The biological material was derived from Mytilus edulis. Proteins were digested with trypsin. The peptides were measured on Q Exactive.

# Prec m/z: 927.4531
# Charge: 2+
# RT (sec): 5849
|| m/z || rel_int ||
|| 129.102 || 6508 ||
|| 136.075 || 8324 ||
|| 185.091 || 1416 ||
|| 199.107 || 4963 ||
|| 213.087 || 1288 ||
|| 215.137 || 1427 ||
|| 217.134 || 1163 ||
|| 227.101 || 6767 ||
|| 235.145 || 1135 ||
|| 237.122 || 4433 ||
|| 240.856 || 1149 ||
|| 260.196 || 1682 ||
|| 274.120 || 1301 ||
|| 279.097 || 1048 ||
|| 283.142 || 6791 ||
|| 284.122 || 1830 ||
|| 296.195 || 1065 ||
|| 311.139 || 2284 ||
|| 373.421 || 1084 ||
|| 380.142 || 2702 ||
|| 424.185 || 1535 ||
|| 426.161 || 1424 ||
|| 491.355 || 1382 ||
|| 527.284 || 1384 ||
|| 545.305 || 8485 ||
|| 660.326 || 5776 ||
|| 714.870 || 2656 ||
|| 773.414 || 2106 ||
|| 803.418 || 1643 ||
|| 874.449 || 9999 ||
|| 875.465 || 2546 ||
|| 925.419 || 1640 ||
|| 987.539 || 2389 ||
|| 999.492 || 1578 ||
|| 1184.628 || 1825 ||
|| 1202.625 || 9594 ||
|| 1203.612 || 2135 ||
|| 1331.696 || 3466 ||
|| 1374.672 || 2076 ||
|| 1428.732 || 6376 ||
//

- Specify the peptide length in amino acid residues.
  17 residues.

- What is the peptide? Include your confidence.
  - FYDPEGGTITLDGNNLK | very high

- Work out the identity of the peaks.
  129.10	y1-H2O+
136.08	imm(Y)
185.09	DP-CO internal
199.11	PE-CO internal
213.09	DP internal
215.14	TI internal
227.10	PE internal
260.20	y2+
279.10	YD internal
283.14	a2+
284.12	PEG internal
311.14	b2+
426.16	b3+
545.31	y5+
660.33	y6+
714.87	y14++
773.41	y7+
874.45	y8+
987.54	y9+
1184.63	y12-H2O+
1202.63	y12+
1331.70	y13+
1428.73	y14+